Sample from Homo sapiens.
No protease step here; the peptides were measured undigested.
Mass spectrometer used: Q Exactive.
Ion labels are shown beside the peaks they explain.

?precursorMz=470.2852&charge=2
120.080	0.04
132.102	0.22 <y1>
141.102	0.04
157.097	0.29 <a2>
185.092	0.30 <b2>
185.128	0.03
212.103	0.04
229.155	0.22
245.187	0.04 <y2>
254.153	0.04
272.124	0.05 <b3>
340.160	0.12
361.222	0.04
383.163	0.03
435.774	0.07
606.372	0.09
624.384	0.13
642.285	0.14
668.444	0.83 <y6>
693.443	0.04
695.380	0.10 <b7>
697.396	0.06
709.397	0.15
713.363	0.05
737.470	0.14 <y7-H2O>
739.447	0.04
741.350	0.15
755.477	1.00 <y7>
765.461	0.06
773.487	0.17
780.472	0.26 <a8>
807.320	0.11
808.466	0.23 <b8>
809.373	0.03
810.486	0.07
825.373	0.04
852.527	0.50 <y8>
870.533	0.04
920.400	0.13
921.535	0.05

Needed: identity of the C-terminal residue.
Leucine or isoleucine [L/I].

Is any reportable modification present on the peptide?
None to report.

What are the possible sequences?
1. SPSPRLGLL (confidence 99%)